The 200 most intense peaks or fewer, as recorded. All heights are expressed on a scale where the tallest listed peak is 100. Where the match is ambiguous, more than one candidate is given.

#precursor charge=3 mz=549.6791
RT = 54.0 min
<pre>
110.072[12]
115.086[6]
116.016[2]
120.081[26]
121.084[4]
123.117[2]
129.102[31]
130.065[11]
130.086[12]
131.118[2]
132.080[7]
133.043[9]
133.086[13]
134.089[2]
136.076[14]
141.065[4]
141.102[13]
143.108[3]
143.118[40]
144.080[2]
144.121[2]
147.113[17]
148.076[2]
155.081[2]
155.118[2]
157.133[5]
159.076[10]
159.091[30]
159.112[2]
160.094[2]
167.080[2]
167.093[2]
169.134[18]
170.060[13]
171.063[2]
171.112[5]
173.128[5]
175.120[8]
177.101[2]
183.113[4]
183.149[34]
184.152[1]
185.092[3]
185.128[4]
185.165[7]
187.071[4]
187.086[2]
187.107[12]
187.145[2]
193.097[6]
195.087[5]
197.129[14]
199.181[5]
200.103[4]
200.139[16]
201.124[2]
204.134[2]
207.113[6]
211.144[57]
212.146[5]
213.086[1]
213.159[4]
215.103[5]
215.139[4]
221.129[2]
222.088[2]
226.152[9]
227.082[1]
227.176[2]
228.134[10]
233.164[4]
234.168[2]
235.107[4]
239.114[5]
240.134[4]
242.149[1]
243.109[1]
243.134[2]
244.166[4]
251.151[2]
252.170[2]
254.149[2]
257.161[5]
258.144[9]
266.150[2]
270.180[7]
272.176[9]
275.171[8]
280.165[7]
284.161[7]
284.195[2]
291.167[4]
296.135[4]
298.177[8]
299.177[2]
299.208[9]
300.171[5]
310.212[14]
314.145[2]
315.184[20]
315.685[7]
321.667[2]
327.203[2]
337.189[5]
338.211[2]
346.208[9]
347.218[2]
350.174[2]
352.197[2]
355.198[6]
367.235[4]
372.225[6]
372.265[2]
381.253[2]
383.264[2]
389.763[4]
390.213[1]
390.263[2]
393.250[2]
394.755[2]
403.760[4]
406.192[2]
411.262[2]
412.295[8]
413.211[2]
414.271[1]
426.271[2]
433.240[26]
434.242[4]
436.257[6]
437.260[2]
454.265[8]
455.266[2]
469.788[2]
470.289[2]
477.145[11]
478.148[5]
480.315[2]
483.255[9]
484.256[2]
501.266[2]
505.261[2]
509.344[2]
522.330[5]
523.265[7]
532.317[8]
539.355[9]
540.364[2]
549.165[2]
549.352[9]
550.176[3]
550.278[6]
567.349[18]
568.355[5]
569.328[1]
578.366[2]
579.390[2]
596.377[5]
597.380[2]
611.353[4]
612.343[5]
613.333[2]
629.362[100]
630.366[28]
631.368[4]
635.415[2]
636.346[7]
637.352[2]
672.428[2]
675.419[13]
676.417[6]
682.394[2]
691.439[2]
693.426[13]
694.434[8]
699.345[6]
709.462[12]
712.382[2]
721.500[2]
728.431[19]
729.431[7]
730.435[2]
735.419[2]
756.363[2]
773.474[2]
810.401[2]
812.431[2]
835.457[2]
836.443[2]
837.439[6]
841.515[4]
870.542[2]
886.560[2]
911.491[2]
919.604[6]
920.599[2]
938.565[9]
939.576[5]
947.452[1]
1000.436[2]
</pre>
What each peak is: 147.113 -> y1 +K; 275.171 -> y2 +Q; 346.208 -> y3 +A; 433.240 -> y4 +S; 629.362 -> y6 +PV; 315.184 -> y6++; 728.431 -> y7 +V; 841.515 -> y8 +L; 938.565 -> y9 +P; 469.788 -> y9++; 171.112 -> b1 +(cam)-L; 299.208 -> b2 +K; 412.295 -> b3 +L; 509.344 -> b4 +P; 596.377 -> b5 +S; 709.462 -> b6 +I; 403.760 -> b7++ +P; 919.604 -> b8 +L; 129.102 -> y1-H2O; 130.086 -> y1-NH3; 257.161 -> y2-H2O; 258.144 -> y2-NH3; 611.353 -> y6-H2O; 141.102 -> b2-H2O++; 578.366 -> b5-H2O; 394.755 -> b7-H2O++; 143.118 -> a1; 266.150 -> int. PVS-H2O; 280.165 -> int. LPS-H2O; 284.161 -> int. PVS; 298.177 -> int. LPS; 310.212 -> int. PLV; 355.198 -> int. PVSA; 411.262 -> int. LPSI; 426.271 -> int. KLPS; 483.255 -> int. PVSAQ; 144.121 -> a1 isotope; 299.177 -> int. LPS isotope; 315.685 -> y6++ isotope; 434.242 -> y4 isotope; 470.289 -> y9++ isotope; 484.256 -> int. PVSAQ isotope; 597.380 -> b5 isotope; 630.366 -> y6 isotope; 631.368 -> y6 2nd isotope; 729.431 -> y7 isotope; 730.435 -> y7 2nd isotope; 939.576 -> y9 isotope
Call: (cam)-LKLPSIPLVPVSAQK (fairly high, 85%); else something else (very low, 15%)
Precursor error: +1.5 ppm
Share of listed intensity explained: 39%
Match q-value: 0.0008
Species: Homo sapiens
Stretches of unproven order: P10-V11

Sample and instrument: Source organism: Homo sapiens. The enzyme used for digestion was trypsin. Data were collected with HCD fragmentation on Q Exactive.